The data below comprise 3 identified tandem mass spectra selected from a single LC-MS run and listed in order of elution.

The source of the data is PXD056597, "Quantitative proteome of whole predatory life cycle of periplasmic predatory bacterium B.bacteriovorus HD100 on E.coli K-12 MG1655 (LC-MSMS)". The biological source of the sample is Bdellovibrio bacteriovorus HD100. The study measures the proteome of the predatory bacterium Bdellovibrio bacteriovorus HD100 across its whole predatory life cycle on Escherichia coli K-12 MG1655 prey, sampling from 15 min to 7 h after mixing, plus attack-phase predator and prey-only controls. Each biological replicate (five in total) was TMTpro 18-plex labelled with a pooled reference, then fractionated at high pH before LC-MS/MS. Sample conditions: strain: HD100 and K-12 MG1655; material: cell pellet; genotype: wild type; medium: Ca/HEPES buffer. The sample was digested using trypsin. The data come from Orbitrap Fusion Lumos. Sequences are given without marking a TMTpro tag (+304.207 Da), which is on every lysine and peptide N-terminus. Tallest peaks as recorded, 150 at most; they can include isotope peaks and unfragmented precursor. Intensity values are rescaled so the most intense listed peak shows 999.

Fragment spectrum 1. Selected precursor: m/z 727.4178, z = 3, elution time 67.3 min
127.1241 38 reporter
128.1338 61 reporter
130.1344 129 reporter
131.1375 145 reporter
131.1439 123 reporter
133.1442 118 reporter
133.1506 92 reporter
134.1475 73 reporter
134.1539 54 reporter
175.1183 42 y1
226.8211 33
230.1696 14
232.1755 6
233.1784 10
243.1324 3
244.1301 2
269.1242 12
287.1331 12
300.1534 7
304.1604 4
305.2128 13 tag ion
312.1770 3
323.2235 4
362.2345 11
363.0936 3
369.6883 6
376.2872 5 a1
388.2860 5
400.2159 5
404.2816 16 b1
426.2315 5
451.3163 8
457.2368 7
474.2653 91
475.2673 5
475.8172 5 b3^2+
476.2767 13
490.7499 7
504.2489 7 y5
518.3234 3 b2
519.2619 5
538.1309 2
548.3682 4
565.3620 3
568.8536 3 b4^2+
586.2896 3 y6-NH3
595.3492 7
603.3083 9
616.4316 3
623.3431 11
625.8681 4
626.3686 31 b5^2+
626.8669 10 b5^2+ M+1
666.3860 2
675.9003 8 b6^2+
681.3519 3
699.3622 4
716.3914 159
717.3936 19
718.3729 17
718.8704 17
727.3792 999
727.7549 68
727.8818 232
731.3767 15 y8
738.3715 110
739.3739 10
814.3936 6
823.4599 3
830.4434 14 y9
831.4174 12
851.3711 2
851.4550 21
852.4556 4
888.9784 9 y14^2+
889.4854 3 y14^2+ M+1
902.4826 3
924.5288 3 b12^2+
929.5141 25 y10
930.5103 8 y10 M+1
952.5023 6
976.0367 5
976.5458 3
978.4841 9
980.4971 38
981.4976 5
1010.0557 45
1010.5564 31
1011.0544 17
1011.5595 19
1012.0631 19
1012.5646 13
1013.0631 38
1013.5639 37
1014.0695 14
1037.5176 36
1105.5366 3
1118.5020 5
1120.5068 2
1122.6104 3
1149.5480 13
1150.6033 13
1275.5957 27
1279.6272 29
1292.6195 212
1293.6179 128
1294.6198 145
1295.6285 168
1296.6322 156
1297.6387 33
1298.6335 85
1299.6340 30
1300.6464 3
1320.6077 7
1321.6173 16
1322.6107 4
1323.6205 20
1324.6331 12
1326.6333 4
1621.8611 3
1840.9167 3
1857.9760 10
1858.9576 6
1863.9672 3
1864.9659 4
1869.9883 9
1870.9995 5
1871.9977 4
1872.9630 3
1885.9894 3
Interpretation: VNKWDVVGAVGNTGR
Assignment confidence: probable, 90%
Not ruled out: -
Modifications: only the fixed ones
Calculated monoisotopic mass: 2179.2359 Da
Explained intensity: 23%
Cleavages seen: 10 of 14
Looks chimeric with: GNFDLEGLER/2 at m/z 727.38, with y2 304.1604, y4 474.2653, b2 476.2767, y5 603.3083, b3 623.3431, y6 716.3914, b4 738.3715, y7 831.4174, b5 851.4550, y8 978.4841, b6 980.4971, b7 1037.5176, b8 1150.6033

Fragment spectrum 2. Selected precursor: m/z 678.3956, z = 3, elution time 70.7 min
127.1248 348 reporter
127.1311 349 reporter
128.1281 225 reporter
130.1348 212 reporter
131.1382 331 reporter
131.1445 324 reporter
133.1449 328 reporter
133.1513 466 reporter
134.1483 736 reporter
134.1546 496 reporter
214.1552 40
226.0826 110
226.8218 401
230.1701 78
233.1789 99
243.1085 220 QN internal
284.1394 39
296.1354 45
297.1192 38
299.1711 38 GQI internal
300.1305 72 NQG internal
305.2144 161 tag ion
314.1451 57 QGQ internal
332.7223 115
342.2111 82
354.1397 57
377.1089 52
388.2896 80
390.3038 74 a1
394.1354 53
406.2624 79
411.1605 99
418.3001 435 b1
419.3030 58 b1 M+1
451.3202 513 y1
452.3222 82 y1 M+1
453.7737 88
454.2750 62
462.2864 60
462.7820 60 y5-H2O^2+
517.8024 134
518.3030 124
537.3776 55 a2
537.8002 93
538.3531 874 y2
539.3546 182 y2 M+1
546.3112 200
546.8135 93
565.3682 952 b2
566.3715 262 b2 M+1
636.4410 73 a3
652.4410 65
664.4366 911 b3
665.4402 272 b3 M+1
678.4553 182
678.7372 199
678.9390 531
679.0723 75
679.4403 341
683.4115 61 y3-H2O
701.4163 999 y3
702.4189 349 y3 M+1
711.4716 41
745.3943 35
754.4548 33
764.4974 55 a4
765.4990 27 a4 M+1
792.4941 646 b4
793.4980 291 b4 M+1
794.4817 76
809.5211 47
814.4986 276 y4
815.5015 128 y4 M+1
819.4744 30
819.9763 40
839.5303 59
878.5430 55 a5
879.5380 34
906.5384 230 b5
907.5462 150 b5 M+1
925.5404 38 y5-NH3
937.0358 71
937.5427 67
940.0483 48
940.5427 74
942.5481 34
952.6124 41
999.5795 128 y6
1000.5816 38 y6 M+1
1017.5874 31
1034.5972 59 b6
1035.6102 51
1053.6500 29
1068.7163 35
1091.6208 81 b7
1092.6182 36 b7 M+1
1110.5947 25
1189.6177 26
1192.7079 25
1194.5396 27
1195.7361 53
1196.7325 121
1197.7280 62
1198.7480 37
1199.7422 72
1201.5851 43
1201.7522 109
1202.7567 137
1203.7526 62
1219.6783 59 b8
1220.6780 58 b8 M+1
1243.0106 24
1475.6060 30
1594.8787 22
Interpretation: LFVQNQGQIYSK
Assignment confidence: confident, 99%
Not ruled out: -
Modifications: only the fixed ones
Calculated monoisotopic mass: 2032.1603 Da
Explained intensity: 70%
Cleavages seen: 11 of 11

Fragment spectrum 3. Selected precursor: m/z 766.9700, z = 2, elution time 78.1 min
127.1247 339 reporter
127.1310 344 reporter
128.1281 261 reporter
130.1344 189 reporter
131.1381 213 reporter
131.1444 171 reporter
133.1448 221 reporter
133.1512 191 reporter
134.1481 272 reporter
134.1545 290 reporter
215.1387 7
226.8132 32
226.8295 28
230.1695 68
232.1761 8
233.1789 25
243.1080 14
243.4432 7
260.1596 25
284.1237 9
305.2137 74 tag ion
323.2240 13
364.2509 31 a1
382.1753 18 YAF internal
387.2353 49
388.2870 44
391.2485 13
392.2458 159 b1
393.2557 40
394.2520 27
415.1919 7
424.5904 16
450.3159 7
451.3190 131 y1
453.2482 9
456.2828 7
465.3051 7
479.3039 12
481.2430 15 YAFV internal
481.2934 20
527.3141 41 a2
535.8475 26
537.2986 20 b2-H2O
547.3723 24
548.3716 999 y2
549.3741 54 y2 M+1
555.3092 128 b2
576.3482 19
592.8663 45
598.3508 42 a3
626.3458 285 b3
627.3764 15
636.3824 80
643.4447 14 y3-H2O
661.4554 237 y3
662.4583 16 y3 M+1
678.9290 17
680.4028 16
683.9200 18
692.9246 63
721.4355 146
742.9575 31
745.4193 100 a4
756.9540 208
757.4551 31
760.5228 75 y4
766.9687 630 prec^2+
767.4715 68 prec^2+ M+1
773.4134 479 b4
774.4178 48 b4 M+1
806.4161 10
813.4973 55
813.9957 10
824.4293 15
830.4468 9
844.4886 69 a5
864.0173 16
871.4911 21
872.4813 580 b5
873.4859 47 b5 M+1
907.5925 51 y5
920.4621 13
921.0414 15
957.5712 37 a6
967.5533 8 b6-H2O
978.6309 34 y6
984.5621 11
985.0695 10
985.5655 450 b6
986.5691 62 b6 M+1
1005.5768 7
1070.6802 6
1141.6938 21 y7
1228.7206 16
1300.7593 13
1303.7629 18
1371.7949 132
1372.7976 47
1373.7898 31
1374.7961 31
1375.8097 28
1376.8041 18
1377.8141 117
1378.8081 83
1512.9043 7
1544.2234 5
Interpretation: SYAFVLPK
Assignment confidence: confident, 99%
Not ruled out: -
Modifications: only the fixed ones
Calculated monoisotopic mass: 1531.9259 Da
Explained intensity: 79%
Cleavages seen: 7 of 7